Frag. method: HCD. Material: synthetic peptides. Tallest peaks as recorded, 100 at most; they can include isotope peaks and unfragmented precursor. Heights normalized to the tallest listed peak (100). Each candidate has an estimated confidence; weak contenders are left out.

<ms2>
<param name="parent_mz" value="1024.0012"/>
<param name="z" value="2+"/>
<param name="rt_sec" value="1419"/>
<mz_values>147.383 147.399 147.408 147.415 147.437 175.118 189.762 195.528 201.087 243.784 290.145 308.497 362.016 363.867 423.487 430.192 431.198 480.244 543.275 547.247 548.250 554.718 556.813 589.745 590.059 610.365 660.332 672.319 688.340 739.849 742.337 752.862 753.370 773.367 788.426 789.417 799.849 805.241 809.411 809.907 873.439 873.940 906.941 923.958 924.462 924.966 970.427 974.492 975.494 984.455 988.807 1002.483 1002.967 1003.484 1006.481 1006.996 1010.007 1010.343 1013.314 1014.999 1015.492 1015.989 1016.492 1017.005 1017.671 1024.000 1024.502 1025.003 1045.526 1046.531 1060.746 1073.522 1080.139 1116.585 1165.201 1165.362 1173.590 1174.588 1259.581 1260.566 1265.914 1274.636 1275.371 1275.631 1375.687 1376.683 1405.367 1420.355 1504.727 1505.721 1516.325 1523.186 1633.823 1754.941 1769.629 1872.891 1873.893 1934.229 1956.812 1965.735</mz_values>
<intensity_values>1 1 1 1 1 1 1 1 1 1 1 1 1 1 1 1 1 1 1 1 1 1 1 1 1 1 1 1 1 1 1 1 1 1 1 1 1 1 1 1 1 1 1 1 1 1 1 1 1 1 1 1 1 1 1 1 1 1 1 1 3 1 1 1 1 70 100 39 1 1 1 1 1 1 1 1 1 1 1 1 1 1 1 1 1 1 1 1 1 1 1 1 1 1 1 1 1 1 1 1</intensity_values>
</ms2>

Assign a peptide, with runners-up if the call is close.
AETQLETTQAGEKIQEDR
Confidence: confident

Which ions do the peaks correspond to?
y1 = 175.118 | b2 = 201.087 | y2 = 290.145 | b4 = 430.192 | b5 = 543.275 | y4 = 547.247 | y4 iso1 = 548.250 | y5 = 660.332 | b6 = 672.319 | y12^2 = 688.340 | y13^2 = 752.862 | y13^2 iso1 = 753.370 | b7 = 773.367 | y6 = 788.426 | y14^2 = 809.411 | y14^2 iso1 = 809.907 | y15^2 = 873.439 | y15^2 iso1 = 873.940 | y16^2 = 923.958 | y16^2 iso1 = 924.462 | y16^2 iso2 = 924.966 | y8 = 974.492 | y8 iso1 = 975.494 | b9-H2O = 984.455 | b9 = 1002.483 | b9 iso1 = 1003.484 | parent-H2O^2 = 1014.999 | parent-NH3^2 = 1015.492 | parent-NH3^2 iso1 = 1015.989 | parent-NH3^2 iso2 = 1016.492 | parent^2 = 1024.000 | parent^2 iso1 = 1024.502 | parent^2 iso2 = 1025.003 | y9 = 1045.526 | y9 iso1 = 1046.531 | b10 = 1073.522 | y10 = 1173.590 | y10 iso1 = 1174.588 | b12 = 1259.581 | y11 = 1274.636 | y11 iso1 = 1275.631 | y12 = 1375.687 | y12 iso1 = 1376.683 | y13 = 1504.727 | y13 iso1 = 1505.721 | b17 = 1872.891 | b17 iso1 = 1873.893

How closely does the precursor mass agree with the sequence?
The m/z calculates to 1024.0005, so the error is +0.6 ppm.

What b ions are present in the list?
b2, b4, b5, b6, b7, b9, b10, b12 and b17.